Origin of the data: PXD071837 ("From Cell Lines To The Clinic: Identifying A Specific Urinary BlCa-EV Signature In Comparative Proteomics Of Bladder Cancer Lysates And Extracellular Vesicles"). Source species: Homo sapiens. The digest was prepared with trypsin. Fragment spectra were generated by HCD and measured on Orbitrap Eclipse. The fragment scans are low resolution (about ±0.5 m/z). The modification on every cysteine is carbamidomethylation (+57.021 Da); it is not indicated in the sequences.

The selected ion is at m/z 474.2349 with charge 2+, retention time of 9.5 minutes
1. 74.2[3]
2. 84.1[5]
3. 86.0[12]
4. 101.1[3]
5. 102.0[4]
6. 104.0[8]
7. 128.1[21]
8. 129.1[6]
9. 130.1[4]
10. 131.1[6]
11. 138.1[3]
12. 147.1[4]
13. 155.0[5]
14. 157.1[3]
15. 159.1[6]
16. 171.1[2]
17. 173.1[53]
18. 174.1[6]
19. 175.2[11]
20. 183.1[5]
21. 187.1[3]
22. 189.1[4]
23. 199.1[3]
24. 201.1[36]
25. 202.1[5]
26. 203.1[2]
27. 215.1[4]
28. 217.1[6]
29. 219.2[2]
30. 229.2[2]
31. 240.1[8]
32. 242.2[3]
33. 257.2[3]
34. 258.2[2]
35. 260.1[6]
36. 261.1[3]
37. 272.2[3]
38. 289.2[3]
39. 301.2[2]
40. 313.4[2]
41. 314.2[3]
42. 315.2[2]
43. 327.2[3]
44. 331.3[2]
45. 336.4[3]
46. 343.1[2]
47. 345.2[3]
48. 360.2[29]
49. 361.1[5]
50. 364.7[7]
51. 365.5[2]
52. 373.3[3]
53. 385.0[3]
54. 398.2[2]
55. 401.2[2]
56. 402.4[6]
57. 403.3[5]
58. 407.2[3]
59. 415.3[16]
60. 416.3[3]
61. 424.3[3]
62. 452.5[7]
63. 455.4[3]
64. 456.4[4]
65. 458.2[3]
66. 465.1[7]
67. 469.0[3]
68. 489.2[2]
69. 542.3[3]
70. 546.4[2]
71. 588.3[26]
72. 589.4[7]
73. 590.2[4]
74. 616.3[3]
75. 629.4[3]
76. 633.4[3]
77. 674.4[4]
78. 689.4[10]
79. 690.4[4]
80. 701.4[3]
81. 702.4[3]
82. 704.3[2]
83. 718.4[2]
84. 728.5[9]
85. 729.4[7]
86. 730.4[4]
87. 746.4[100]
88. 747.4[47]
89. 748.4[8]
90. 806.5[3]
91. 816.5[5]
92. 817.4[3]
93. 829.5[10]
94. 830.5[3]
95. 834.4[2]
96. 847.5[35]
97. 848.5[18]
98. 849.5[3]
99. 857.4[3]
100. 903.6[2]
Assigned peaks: 173.1 = a2, 175.2 = y1, 183.1 = b2-H2O, 201.1 = b2, 747.4 = y7, 748.4 = y7 iso1, 816.5 = y8-H2O, 834.4 = y8
Top candidate: ISAMDASPR - 95%
Mods: none
Monoisotopic mass: 946.4542 Da
Error: +1.1 ppm
Share of listed intensity explained: 22%
Bond coverage: 3 of 8
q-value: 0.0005
Protein match: 1-phosphatidylinositol 3-phosphate 5-kinase (PIKFYVE, Q9Y2I7)
Residues whose order the peaks leave open: A3-P8